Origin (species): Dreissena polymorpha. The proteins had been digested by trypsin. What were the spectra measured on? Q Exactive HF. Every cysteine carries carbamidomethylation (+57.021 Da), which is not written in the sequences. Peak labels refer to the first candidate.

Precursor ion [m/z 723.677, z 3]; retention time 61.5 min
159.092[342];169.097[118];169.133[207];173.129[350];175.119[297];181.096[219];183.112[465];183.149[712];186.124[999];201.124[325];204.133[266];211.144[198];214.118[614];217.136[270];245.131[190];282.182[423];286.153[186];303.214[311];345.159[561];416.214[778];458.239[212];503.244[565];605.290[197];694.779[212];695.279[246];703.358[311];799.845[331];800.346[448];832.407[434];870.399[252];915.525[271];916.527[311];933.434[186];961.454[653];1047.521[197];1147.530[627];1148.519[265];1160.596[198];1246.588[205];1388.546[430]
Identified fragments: {"605.290": "y5+", "870.399": "y8+ +GAH", "1388.546": "y13+", "694.779": "y13++", "799.845": "y15++ +PI", "214.118": "b2+ +NV", "345.159": "b3+ +M", "458.239": "b4+ +L", "186.124": "a2+", "695.279": "y13++ 13C", "800.346": "y15++ 13C"}
Best hit: NVMLLPIGACDDGAHSQNEK (prob. 0.90)
PTMs: only the fixed ones
Elemental formula: C89H145N27O32S2
Monoisotopic mass: 2167.9990 Da
Share of listed intensity explained: 31%
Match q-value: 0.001
Protein match: Peptidase M20 dimerisation domain-containing protein (DPMN_000796, A0A9D4RS62)
Protein positions: 428-447
Species: Dreissena polymorpha
Neutral mass: 2168.009 Da
Order not shown by the fragments: N1-V2, P6-I7, G8-D12, G13-H15, S16-K20